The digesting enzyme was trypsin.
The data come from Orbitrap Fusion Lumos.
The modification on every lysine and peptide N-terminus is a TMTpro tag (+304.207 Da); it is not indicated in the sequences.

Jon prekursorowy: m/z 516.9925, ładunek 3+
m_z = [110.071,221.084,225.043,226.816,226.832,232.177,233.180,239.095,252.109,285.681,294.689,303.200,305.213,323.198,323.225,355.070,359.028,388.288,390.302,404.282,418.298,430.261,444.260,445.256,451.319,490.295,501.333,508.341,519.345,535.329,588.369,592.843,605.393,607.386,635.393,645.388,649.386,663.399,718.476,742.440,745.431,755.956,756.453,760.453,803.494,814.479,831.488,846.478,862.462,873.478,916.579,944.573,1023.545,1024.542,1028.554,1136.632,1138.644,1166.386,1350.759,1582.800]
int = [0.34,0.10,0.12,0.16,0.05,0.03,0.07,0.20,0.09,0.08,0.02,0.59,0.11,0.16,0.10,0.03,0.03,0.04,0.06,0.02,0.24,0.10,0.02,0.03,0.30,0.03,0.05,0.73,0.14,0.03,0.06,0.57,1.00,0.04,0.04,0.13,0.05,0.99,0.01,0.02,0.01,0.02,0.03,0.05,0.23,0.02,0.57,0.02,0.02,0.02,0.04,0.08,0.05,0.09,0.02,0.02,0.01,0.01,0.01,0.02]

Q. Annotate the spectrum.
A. [(451.319, "y1 +K"), (508.341, "y2 +G"), (605.393, "y3 +P"), (303.200, "y3^2"), (718.476, "y4 +L"), (418.298, "b1 +L"), (519.345, "b2 +T"), (663.399, "b4 +SG"), (760.453, "b5 +P"), (831.488, "b6 +A"), (944.573, "b7 +L"), (294.689, "y3-17^2"), (501.333, "b2-18"), (588.369, "b3-18"), (645.388, "b4-18"), (742.440, "b5-18"), (390.302, "a1"), (803.494, "a6"), (916.579, "a7"), (305.213, "cleaved tag")]

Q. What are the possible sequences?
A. LTSGPALPGK (prob. 99%)

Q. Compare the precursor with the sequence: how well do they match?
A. Since the calculated m/z is 516.9917, the error works out to +1.6 ppm.

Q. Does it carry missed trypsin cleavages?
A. No site was missed.

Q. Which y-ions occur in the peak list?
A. y1, y2, y3 and y4.